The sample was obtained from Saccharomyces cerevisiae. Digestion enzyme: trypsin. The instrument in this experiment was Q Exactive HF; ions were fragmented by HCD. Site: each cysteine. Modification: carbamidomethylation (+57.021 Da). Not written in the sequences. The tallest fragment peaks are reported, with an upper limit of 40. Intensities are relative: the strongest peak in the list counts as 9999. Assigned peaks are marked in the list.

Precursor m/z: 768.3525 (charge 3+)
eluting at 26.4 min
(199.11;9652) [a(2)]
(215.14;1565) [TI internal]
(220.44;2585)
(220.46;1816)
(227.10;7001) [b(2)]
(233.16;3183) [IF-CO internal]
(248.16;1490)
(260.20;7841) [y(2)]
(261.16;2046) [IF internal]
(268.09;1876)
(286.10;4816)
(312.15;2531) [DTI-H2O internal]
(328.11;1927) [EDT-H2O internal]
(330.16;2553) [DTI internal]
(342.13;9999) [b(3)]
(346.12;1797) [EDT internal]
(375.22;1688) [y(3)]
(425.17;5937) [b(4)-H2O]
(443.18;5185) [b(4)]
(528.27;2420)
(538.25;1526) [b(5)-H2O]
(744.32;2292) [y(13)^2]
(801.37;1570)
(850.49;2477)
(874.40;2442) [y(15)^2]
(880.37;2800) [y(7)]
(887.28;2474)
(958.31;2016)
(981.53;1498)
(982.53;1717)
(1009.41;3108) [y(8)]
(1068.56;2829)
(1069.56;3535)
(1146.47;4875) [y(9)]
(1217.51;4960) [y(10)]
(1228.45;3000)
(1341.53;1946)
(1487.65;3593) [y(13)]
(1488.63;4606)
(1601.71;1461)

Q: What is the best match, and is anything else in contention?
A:
- PEDTIFIGNVAHECTEDDLK (almost certain, 99%)

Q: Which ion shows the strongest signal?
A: m/z 342.13, ion b(3), the first 3 residues (PED), charge 1+.

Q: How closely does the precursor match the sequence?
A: The calculated value is m/z 768.3547, and the resulting error is -2.9 ppm.